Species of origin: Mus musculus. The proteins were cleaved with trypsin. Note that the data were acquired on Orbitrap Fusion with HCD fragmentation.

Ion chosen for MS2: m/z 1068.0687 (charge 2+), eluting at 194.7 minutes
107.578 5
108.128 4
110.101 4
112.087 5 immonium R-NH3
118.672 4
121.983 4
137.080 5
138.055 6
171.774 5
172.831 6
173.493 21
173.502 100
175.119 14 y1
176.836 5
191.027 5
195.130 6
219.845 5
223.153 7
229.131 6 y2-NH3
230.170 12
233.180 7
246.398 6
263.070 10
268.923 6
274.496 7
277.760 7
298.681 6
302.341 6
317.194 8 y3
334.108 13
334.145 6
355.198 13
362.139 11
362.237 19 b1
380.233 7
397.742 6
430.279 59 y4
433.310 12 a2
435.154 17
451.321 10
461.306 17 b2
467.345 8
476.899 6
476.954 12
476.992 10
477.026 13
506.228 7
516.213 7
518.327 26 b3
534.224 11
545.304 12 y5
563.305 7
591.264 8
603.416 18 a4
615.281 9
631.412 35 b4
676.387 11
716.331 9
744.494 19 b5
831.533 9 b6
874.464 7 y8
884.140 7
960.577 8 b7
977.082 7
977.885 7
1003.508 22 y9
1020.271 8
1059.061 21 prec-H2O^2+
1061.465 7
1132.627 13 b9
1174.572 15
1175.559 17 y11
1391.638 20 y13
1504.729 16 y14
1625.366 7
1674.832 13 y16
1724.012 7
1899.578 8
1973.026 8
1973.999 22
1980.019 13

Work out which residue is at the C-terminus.
Arginine, i.e. R.

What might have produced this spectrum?
  [+304.2071]-GVGIISEGN[+0.9840]ETVEDIAAR (99%)

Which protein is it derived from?
Sodium/potassium-transporting ATPase subunit alpha-1 (Atp1a1, Q8VDN2), residues 630 to 647; the same sequence is also encoded elsewhere (other genes: 2).

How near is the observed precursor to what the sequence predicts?
Taking 1068.0612 as the calculated m/z, the error equals +7.0 ppm.